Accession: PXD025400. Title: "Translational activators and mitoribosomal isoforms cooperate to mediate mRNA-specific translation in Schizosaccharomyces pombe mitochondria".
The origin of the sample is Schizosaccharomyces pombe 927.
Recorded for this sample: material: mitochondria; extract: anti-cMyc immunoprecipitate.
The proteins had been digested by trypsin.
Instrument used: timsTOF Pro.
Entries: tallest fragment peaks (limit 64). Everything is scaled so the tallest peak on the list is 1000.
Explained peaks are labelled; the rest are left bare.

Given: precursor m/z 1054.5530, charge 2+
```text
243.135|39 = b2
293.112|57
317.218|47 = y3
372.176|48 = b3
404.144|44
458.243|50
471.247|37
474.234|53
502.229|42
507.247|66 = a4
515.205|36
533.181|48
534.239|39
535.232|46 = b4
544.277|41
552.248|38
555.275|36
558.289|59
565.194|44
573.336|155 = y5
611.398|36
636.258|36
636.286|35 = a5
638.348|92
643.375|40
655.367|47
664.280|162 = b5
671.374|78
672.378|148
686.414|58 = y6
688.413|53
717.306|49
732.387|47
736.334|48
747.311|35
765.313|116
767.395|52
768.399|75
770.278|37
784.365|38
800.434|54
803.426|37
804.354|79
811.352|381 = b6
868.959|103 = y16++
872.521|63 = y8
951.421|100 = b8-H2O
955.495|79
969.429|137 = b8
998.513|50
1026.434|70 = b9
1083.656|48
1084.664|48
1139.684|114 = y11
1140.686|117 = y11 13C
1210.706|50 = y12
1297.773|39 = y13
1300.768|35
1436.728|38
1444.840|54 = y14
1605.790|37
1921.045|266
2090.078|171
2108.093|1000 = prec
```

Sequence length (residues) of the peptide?
It contains 19 residues.

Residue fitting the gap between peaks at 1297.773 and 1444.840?
The match is phenylalanine (F): gap 147.067, residue mass 147.068.

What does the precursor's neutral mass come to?
The value is 2107.091 Da, the product of (m/z − 1.00728) and 2.

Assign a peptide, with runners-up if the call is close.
{"LEEYEFSAGPLSVLQQAVK": "99%"}
Further peaks fit a co-eluting peptide: ISGLSNVQAEELVEFSSGIK (2+), giving 638.348 (y6); 671.374 (b7); 767.395 (y7); 1436.728 (y13)